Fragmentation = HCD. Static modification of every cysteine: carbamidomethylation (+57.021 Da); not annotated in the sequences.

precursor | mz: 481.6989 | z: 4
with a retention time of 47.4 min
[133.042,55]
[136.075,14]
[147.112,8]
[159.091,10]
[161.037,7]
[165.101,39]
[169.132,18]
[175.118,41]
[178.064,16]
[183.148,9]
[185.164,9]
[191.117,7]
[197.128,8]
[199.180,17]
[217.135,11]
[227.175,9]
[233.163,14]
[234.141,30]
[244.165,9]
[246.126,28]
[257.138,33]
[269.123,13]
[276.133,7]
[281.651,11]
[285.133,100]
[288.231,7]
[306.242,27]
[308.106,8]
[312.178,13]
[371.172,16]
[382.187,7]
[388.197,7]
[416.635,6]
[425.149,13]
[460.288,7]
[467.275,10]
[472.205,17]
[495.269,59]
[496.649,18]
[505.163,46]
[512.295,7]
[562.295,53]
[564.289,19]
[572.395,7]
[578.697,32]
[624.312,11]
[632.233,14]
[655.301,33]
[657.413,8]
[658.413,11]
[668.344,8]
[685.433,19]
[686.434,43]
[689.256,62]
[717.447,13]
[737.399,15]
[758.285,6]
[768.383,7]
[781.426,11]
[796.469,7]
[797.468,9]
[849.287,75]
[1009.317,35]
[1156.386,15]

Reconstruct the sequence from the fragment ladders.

Given a precursor m/z of 481.6989 and a charge of 4+, the neutral mass equals 1922.766 Da.

Start at 19.018 (water plus a proton) and follow the y series from the C-terminus:
y1 175.118: +156.100 = R
y2 312.178: +137.060 = H
y3 472.205: +160.027 = C(+57.02)
y4 632.233: +160.028 = C(+57.02)
y5 689.256: +57.023 = G
y6 849.287: +160.031 = C(+57.02)
y7 1009.317: +160.030 = C(+57.02)
y8 1156.386: +147.069 = F
Remainder from the last y ion to MH+: 767.39 = an unassigned stretch

The b ions, taken from the N-terminus, build up from a proton (1.007):
b2 285.133: +284.126 = tentatively F + H, order unknown
b3 382.187: +97.054 = P
b4 495.269: +113.082 = L/I
b5 655.301: +160.032 = C(+57.02)
b6 768.383: +113.082 = L/I

Partial sequence: (284.126 Da)PLCLFCCGCCHR. Mass does not tell L from I, so L stands for either.

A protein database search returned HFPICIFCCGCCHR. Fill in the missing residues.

284.126 Da is HF, whose residues add up to 284.127.
Whole peptide: calculated 1922.762 Da, measured 1922.766.

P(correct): 99%
Annotated peaks: Imm-C(cam) = 133.042 | y1 = 175.118 | a2 = 257.138 | b2 = 285.133 | y4-NH3++ = 308.106 | y2 = 312.178 | internal PIC = 371.172 | b3 = 382.187 | y6-NH3++ = 416.635 | y6++ = 425.149 | a4 = 467.275 | y3 = 472.205 | b4 = 495.269 | y7-NH3++ = 496.649 | y7++ = 505.163 | y8++ = 578.697 | y4 = 632.233 | b5 = 655.301 | y5 = 689.256 | b6 = 768.383 | y6 = 849.287 | y7 = 1009.317 | y8 = 1156.386